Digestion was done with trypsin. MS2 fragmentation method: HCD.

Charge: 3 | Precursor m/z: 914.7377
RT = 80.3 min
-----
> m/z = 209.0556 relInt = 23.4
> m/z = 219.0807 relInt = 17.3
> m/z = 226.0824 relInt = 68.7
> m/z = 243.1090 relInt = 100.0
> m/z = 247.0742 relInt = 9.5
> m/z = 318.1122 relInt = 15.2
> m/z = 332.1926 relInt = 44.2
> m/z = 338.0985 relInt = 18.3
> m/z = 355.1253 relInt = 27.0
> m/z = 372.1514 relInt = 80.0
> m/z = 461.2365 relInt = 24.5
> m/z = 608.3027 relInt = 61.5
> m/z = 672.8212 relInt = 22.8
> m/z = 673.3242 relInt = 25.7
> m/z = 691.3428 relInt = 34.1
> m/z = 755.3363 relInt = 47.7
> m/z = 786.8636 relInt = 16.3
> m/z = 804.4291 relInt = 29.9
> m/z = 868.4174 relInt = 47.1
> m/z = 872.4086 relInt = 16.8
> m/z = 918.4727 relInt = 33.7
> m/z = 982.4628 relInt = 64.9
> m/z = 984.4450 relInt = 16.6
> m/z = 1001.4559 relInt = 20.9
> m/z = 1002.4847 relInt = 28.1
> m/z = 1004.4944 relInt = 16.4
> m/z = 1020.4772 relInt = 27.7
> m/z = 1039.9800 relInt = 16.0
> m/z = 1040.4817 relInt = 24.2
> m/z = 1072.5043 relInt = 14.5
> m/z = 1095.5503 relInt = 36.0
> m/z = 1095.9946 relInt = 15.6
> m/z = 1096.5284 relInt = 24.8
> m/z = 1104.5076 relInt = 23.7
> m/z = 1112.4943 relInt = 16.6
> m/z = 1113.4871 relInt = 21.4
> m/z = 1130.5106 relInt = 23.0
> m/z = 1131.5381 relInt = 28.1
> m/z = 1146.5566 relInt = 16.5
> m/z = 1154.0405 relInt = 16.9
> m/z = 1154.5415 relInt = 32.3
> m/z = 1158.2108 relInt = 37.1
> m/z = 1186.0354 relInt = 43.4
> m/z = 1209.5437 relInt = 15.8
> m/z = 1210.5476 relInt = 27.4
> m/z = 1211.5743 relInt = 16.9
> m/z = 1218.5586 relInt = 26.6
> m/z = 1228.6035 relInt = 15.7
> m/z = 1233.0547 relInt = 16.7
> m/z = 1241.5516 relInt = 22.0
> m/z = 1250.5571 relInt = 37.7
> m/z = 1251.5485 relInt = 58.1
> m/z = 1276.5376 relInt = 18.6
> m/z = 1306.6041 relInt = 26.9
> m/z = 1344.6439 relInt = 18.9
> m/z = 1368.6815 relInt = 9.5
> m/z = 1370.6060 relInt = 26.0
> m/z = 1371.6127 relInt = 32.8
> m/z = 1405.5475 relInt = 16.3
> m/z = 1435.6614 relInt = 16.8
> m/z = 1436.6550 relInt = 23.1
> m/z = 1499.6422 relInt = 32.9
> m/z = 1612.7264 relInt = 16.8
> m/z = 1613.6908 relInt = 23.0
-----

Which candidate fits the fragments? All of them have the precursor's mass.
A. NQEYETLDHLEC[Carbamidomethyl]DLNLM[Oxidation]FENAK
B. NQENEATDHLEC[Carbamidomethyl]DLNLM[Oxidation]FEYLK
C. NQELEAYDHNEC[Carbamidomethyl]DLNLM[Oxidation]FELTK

Result: A, NQEYETLDHLEC[Carbamidomethyl]DLNLM[Oxidation]FENAK.

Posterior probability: 99%
Ion assignments: [(226.0824, "b2-NH3"), (243.1090, "b2"), (332.1926, "y3"), (355.1253, "b3-NH3"), (372.1514, "b3"), (461.2365, "y4"), (608.3027, "y5"), (691.3428, "y6-CH4SO"), (755.3363, "y6"), (804.4291, "y7-CH4SO"), (868.4174, "y7"), (918.4727, "y8-CH4SO"), (982.4628, "y8"), (1039.9800, "y17^2"), (1040.4817, "y17^2+i"), (1072.5043, "y18-CH4SO^2"), (1095.5503, "y9"), (1095.9946, "y18-NH3^2"), (1104.5076, "y18^2"), (1154.0405, "y19-CH4SO^2"), (1154.5415, "y19-CH4SO^2+i"), (1186.0354, "y19^2"), (1218.5586, "y20-CH4SO^2"), (1241.5516, "y20-H2O^2"), (1250.5571, "y20^2"), (1306.6041, "y11-CH4SO"), (1370.6060, "y11"), (1371.6127, "precursor^2"), (1499.6422, "y12"), (1612.7264, "y13")]